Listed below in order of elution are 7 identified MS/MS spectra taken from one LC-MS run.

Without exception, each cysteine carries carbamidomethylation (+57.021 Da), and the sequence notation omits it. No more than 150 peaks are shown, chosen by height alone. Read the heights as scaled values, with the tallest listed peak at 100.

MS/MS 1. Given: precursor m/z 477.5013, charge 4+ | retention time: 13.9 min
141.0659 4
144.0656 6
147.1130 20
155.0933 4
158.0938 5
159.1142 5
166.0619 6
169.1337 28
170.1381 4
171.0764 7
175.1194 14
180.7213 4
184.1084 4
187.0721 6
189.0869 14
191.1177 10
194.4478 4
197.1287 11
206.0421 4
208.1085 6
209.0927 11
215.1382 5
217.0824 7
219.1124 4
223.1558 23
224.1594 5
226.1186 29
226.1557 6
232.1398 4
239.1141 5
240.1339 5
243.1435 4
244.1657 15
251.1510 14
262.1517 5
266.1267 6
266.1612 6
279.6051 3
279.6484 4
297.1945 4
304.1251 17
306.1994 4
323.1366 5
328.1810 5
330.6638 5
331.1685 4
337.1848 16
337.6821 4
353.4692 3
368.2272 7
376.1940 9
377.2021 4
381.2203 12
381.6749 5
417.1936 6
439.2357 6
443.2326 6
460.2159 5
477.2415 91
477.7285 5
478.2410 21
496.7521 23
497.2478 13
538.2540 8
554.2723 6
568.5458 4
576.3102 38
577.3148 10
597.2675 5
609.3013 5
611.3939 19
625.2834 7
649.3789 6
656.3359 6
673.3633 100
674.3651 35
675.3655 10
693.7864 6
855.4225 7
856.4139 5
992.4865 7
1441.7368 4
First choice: HIRLENNDNKPVTNSR (secure, 99%)
Monoisotopic mass: 1905.9769 Da
Share of listed intensity explained: 45%
Residues whose order the peaks leave open: H1-I2, R3-E5, N9-K10, V12-T13
Fragment assignments:
175.1194 y(1)
262.1517 y(2)
376.1940 y(3)
576.3102 y(5)
673.3633 y(6)
337.1848 y(6) 2+
251.1510 b(2)
649.3789 b(5)
439.2357 b(7) 2+
992.4865 b(8)
496.7521 b(8) 2+
158.0938 y(1)-NH3
460.2159 y(4)-NH3
656.3359 y(6)-NH3
328.1810 y(6)-H2O 2+
609.3013 b(10)-NH3 2+
223.1558 a(2)
169.1337 internal PV-CO
197.1287 internal PV
226.1557 internal KP
243.1435 internal NK
170.1381 internal PV-CO isotope
224.1594 a(2) isotope
577.3148 y(5) isotope
674.3651 y(6) isotope
675.3655 y(6) 2nd isotope

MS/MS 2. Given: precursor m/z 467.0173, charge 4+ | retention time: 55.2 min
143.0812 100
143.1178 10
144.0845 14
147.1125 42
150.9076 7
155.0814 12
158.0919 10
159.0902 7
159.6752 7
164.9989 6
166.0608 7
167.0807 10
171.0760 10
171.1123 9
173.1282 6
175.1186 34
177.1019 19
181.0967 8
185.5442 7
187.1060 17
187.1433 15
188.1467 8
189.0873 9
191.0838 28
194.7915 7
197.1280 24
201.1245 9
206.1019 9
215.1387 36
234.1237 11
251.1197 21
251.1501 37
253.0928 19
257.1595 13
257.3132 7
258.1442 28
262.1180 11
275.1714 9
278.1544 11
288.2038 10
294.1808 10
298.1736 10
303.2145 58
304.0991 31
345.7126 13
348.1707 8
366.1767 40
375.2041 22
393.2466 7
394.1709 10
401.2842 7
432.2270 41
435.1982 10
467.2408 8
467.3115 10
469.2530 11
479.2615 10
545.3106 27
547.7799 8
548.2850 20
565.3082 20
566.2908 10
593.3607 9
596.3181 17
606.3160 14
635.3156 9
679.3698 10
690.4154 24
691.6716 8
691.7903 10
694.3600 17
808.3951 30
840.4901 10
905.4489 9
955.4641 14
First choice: QEIHYARPVIILGPMK (probable, 90%)
Monoisotopic mass: 1864.0393 Da
Share of listed intensity explained: 12%
Protein's organism: Bos taurus
Residues whose order the peaks leave open: Q1-I11
Fragment assignments:
147.1125 y(1)
278.1544 y(2)
375.2041 y(3)
432.2270 y(4)
545.3106 y(5)

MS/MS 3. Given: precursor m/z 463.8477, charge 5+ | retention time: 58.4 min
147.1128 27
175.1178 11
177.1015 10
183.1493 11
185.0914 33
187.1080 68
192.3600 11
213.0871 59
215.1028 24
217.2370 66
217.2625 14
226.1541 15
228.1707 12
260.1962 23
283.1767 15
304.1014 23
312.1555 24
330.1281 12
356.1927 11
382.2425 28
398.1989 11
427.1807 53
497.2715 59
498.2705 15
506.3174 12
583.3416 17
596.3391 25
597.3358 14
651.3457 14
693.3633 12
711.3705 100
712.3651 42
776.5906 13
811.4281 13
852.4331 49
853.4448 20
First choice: GPKVDVDVPDVDVKGPDWHLK (probable, 90%)
Monoisotopic mass: 2314.1957 Da
Share of listed intensity explained: 49%
Protein's organism: Bos taurus
Residues whose order the peaks leave open: G1-K3, V8-K14, G15-D17, W18-H19
Fragment assignments:
147.1128 y(1)
260.1962 y(2)
583.3416 y(4)
852.4331 y(7)
283.1767 b(3)
382.2425 b(4)
497.2715 b(5)
596.3391 b(6)
711.3705 b(7)
356.1927 b(7) 2+
693.3633 b(7)-H2O
312.1555 internal DVP
330.1281 internal DVD
427.1807 internal DVPD
498.2705 b(5) isotope

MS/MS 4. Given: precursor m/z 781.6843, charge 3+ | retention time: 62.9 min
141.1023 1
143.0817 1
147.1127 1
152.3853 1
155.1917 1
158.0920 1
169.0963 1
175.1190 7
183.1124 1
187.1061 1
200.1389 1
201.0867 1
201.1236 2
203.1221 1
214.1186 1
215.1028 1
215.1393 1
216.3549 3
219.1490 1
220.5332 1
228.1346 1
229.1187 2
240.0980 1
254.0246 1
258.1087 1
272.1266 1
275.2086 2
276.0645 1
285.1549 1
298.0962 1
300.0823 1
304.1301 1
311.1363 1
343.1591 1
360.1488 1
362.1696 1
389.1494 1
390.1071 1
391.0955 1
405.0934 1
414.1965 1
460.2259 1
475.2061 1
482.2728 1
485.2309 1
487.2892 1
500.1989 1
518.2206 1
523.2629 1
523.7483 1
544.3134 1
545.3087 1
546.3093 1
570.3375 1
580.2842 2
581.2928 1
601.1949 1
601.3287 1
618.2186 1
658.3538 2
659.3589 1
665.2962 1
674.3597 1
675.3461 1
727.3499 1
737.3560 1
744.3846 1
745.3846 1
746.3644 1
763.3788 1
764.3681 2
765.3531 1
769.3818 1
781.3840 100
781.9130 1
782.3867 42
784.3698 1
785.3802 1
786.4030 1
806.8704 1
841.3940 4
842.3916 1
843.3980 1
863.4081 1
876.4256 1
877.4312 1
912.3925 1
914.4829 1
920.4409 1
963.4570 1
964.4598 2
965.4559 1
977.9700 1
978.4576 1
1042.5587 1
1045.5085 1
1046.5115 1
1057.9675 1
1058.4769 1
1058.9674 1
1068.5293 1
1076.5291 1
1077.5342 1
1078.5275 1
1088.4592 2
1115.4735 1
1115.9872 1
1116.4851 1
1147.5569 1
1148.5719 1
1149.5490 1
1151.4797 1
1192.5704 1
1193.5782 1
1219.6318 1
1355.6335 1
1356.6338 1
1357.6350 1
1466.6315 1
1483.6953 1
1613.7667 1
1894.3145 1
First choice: IDCDNLEQYFMQQGGGPDKK (secure, 99%)
Monoisotopic mass: 2342.0307 Da
Share of listed intensity explained: 12%
Protein's organism: Bos taurus
Residues whose order the peaks leave open: P17-D18
Fragment assignments:
147.1127 y(1)
275.2086 y(2)
487.2892 y(4)
544.3134 y(5)
601.3287 y(6)
658.3538 y(7)
786.4030 y(8)
914.4829 y(9)
1045.5085 y(10)
523.2629 y(10) 2+
1192.5704 y(11)
1355.6335 y(12)
1483.6953 y(13)
806.8704 y(14) 2+
863.4081 y(15) 2+
920.4409 y(16) 2+
977.9700 y(17) 2+
1057.9675 y(18) 2+
1115.4735 y(19) 2+
229.1187 b(2)
389.1494 b(3)
618.2186 b(5)
1151.4797 b(9)
187.1061 y(3)-NH3 2+
769.3818 y(8)-NH3
601.1949 b(5)-NH3
201.1236 a(2)
343.1591 internal DNL
390.1071 internal CDN
659.3589 y(7) isotope
1046.5115 y(10) isotope
1058.4769 y(18) 2+ isotope
1193.5782 y(11) isotope
1356.6338 y(12) isotope
1357.6350 y(12) 2nd isotope

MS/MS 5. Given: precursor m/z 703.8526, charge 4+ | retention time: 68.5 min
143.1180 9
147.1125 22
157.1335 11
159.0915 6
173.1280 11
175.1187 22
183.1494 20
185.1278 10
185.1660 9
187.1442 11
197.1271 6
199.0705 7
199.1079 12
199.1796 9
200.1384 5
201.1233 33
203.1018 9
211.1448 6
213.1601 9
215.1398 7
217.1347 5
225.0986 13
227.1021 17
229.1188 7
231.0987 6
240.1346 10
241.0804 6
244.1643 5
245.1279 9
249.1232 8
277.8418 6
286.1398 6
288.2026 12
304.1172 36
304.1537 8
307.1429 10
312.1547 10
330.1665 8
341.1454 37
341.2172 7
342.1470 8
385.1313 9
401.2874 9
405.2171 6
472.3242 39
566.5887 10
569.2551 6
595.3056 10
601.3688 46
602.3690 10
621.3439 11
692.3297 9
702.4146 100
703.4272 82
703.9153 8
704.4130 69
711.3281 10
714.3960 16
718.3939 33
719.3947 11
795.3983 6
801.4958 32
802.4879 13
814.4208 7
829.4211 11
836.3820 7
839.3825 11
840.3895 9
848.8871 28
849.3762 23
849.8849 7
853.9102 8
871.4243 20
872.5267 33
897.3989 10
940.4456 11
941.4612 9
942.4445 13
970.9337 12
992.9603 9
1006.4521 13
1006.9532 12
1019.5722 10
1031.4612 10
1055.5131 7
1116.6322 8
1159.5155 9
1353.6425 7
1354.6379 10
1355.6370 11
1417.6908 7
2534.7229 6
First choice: KGYFEDRRPSANCDPFAVTEALIR (probable, 90%)
Monoisotopic mass: 2811.3762 Da
Share of listed intensity explained: 23%
Protein's organism: Bos taurus
Residues whose order the peaks leave open: K1-D14, V18-T19
Fragment assignments:
175.1187 y(1)
288.2026 y(2)
401.2874 y(3)
472.3242 y(4)
601.3688 y(5)
801.4958 y(7)
872.5267 y(8)
1019.5722 y(9)
1116.6322 y(10)
848.8871 b(14) 2+
897.3989 b(15) 2+
970.9337 b(16) 2+
1006.4521 b(17) 2+
312.1547 internal VTE-H2O
330.1665 internal VTE
602.3690 y(5) isotope
1006.9532 b(17) 2+ isotope

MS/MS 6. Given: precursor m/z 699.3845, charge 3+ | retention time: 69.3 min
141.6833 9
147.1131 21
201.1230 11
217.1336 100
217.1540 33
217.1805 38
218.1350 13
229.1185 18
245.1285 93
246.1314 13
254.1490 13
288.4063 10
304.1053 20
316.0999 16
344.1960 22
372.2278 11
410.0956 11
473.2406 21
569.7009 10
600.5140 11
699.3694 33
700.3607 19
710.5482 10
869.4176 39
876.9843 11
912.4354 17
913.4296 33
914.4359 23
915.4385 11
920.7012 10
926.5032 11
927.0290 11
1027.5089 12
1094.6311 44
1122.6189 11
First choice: PFVELDTSLPAGRVPAGLEK (probable, 90%)
Monoisotopic mass: 2095.1314 Da
Share of listed intensity explained: 48%
Residues whose order the peaks leave open: P1-F2, L5-L9, P10-E19
Fragment assignments:
147.1131 y(1)
1094.6311 y(11)
876.9843 y(17) 2+
926.5032 y(18) 2+
245.1285 b(2)
344.1960 b(3)
473.2406 b(4)
217.1336 a(2)
201.1230 internal SL
229.1185 internal VE
218.1350 a(2) isotope
246.1314 b(2) isotope

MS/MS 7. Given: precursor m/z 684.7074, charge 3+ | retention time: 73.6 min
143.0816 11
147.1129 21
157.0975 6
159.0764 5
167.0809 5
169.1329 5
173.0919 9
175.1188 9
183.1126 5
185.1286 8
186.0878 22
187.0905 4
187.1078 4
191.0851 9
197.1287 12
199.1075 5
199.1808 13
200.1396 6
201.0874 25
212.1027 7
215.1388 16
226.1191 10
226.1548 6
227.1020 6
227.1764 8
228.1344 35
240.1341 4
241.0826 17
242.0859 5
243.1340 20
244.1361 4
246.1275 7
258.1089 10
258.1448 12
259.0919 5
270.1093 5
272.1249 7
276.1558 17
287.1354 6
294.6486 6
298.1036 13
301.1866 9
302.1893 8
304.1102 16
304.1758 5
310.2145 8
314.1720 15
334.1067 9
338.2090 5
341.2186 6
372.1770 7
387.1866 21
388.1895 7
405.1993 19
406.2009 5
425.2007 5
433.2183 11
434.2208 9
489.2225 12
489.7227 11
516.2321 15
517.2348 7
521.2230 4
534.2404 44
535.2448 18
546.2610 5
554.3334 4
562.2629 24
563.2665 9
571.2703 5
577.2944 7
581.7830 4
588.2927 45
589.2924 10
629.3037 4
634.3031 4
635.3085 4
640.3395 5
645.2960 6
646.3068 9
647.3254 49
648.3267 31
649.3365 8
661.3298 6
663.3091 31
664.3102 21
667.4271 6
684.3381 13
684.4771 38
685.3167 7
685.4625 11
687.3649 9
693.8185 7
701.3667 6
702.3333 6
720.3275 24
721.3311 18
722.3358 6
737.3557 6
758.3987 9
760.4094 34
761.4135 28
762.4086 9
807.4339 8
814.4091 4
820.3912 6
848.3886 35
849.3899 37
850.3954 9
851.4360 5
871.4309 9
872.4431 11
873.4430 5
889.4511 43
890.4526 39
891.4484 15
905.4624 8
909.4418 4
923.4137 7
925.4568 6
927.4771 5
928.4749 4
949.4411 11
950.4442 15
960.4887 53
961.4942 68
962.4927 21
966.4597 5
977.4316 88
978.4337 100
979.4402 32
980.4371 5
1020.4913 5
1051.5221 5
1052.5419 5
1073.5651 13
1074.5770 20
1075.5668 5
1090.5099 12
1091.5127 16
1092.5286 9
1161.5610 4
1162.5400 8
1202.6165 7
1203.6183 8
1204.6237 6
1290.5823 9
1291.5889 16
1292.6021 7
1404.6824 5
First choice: LNLPKPQQIDFAVPANMR (probable, 90%)
Monoisotopic mass: 2051.0986 Da
Share of listed intensity explained: 11%
Protein's organism: Bos taurus
Residues whose order the peaks leave open: L1-N2, P4-I9, A15-M17
Fragment assignments:
175.1188 y(1)
246.1275 y(4) 2+
588.2927 y(5)
294.6486 y(5) 2+
687.3649 y(6)
758.3987 y(7)
905.4624 y(8)
1020.4913 y(9)
228.1344 b(2)
341.2186 b(3)
571.2703 y(5)-NH3
961.4942 y(17)-NH3 2+
200.1396 a(2)
589.2924 y(5) isotope
Likely also present: RFEETGQELAELLEEEK, 3+, precursor 684.00. Ions: y(1) 147.1129, y(2) 276.1558, b(2) 304.1758, y(3) 405.1993, b(3) 433.2183, y(4) 534.2404, b(4) 562.2629, y(5) 647.3254, b(5) 663.3091, b(6) 720.3275, y(6) 760.4094, b(7) 848.3886, y(7) 889.4511, y(8) 960.4887, b(8) 977.4316, b(9) 1090.5099, b(10) 1161.5610, y(10) 1202.6165

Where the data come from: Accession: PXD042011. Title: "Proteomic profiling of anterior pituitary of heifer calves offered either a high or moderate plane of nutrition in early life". The origin of the sample is Bos taurus. Recorded for this sample: material: anterior pituitary; time: 21 weeks of age. The peptides come from proteins digested with trypsin. For these measurements the instrument was Q Exactive HF and fragmentation was done by HCD.